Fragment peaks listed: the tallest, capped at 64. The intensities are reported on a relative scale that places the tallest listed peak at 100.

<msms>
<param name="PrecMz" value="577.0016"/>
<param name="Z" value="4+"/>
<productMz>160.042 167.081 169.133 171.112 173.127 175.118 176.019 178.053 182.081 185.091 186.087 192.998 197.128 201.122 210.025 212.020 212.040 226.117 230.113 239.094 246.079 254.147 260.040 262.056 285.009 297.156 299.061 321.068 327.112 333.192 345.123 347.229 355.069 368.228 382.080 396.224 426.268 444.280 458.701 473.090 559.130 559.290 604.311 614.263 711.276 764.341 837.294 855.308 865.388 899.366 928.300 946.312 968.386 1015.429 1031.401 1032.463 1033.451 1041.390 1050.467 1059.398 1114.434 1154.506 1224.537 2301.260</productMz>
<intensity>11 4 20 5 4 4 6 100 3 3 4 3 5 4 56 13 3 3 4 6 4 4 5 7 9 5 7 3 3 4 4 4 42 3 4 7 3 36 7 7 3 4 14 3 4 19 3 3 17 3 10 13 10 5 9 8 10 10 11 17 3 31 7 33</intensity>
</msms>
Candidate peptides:
1. IGC[+57.0215]DQHTSC[+57.0215]PVGQTC[+57.0215]C[+57.0215]PSLK [very strong, 99%]
Elemental formula: C91H149N29O33S4; Monoisotopic mass: 2303.9755 Da; Protein's organism: Mus musculus; Precursor neutral mass: 2303.977 Da; Specificity: one end was not made by the enzyme; Residues whose order the peaks leave open: I1-G2, C3-S8, P10-V11, G12-Q13, S18-K20
Fragment ions: [(171.112, "b2+"), (254.147, "int(PVG)"), (327.112, "int(SC[+57.0215]P-H2O)"), (345.123, "int(SC[+57.0215]P)"), (347.229, "y3+"), (426.268, "y4-H2O+"), (444.280, "y4+"), (604.311, "y5+"), (764.341, "y6+"), (865.388, "y7+"), (899.366, "b8+"), (1031.401, "a9+"), (1032.463, "y9-H2O+"), (1041.390, "b9-H2O+"), (1050.467, "y9+"), (1059.398, "b9+")]

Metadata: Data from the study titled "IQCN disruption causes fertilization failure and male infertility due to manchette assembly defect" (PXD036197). The sample was prepared from Mus musculus. Conditions of this sample: strain: C57BL/6J; material: testis; time: 8 weeks of age; extract: calmodulin immunoprecipitation eluate. The protease used was trypsin. The instrument in this experiment was Q Exactive HF. Fragment peaks have been charge-reduced to 1+ wherever their charge could be determined.